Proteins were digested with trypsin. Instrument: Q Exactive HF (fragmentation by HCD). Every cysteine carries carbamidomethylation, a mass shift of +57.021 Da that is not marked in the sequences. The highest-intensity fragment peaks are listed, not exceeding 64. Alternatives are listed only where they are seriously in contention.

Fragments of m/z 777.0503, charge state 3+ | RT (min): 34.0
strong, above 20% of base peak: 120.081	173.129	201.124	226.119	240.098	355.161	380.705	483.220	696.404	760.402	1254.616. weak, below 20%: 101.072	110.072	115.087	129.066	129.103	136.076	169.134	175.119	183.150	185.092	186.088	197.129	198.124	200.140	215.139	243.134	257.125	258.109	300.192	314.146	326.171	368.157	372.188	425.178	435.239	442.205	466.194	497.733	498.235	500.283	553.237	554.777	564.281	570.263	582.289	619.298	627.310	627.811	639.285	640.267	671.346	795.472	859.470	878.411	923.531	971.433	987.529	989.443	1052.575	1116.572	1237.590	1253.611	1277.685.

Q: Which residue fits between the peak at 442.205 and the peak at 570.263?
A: That is a gap of 128.058, so it matches glutamine (Q) (residue mass 128.059).

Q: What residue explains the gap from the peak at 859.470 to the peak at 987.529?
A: The spacing comes out at 128.059. That corresponds to glutamine (Q), residue mass 128.059.

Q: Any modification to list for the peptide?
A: Yes, the peptide is modified: oxidation on M19.

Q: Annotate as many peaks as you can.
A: 175.119 is y(1), 435.239 is y(3), 564.281 is y(4), 760.402 is y(6), 380.705 is y(6)(2+), 859.470 is y(7), 987.529 is y(8), 257.125 is b(2), 442.205 is b(4), 570.263 is b(5), 989.443 is b(9), 500.283 is y(4)-CH4SO, 696.404 is y(6)-CH4SO, 372.188 is y(6)-NH3(2+), 795.472 is y(7)-CH4SO, 923.531 is y(8)-CH4SO, 240.098 is b(2)-NH3, 368.157 is b(3)-NH3, 425.178 is b(4)-NH3, 553.237 is b(5)-NH3, 639.285 is b(6)-H2O, 640.267 is b(6)-NH3, 971.433 is b(9)-H2O, 101.072 is a(1), 314.146 is internal QQG, 326.171 is internal PVE, 120.081 is imm. F

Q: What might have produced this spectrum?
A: QQQGQSFGQPQQQVPVEIM(ox)R
Assignment confidence: 0.90
Lower-ranked matches: none in contention